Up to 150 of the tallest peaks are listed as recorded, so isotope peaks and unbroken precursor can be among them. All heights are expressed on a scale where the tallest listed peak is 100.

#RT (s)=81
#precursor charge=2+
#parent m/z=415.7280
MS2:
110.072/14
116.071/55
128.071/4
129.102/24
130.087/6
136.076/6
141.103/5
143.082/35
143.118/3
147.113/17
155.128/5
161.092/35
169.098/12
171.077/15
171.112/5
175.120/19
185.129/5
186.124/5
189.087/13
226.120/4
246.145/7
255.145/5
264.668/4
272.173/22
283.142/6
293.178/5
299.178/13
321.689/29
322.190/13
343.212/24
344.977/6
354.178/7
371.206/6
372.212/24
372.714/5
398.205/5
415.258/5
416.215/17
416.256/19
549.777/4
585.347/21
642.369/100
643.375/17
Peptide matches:
1) STGGK(cam)APR, probability 90%
Calculated mass: 829.4406 Da
Bond coverage: 7 of 7
Residues the ladder does not order: none
Peak identities: 642.369: y6, 161.092: a2, 321.689: y6 2+, 343.212: y3, 372.212: y7 2+, 272.173: y2, 585.347: y5, 175.120: y1, 643.375: y6 M+1, 171.077: b2-H2O, 322.190: y6 2+ M+1, 189.087: b2, 169.098: int. AP, 371.206: int. GGK(cam)A, 255.145: y2-NH3, 141.103: int. AP-CO, 372.714: y7 2+ M+1, 293.178: y5 2+, 264.668: y4 2+

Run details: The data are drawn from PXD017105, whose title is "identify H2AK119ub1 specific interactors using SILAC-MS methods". Source species: Homo sapiens. Sample conditions: strain: HEK293T; material: nuclear extract pull-down; extract: mononucleosome pull-down, in-gel digest; bait: H2AK119ub1 mononucleosome and unmodified H2A mononucleosome mixed. Proteolysis was carried out with trypsin. Spectra were recorded on Q Exactive using HCD fragmentation.